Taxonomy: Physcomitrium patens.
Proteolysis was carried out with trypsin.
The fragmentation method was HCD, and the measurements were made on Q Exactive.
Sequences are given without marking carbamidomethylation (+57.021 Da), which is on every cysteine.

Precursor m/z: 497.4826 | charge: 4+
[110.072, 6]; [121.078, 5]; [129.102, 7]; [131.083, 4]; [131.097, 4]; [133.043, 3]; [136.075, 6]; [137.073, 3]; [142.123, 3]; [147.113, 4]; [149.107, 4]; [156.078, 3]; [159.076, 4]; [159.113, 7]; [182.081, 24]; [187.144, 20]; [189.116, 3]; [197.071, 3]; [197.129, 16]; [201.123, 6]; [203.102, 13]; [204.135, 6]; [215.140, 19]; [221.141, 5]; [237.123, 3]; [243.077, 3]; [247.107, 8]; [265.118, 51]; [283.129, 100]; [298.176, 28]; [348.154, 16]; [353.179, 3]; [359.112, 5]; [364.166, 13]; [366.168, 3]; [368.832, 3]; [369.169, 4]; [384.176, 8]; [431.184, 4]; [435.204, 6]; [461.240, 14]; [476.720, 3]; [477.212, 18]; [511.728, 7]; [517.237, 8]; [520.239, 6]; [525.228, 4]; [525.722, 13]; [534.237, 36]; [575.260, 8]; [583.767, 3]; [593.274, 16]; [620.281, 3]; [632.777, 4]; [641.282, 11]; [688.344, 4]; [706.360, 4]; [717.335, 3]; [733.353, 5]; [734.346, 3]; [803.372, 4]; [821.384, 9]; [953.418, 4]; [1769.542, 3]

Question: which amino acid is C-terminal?
K (lysine).

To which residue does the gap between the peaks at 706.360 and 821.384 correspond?
Peak-to-peak difference 115.024; matches aspartate (D), residue mass 115.027.

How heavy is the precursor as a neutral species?
1985.901 Da, obtained as 4 × (m/z − 1.00728).

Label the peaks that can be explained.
{"147.113": "y1 +K", "204.135": "y2 +G", "364.166": "y3 +C", "435.204": "y4 +A", "593.274": "y6 +GT", "706.360": "y7 +L", "821.384": "y8 +D", "159.076": "b2 +TG", "953.418": "b9", "477.212": "b9^2", "534.237": "b10^2 +N", "583.767": "b11^2 +V", "641.282": "b12^2 +D", "129.102": "y1-H2O", "575.260": "y6-H2O", "688.344": "y7-H2O", "803.372": "y8-H2O", "525.228": "b10-H2O^2", "525.722": "b10-NH3^2", "632.777": "b12-NH3^2", "717.335": "b14-H2O^2", "131.083": "a2", "110.072": "imm(H)", "133.043": "imm(C(cam))", "136.075": "imm(Y)"}

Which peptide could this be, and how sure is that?
TGVHHYSGNNVDLGTACGK, probability 0.99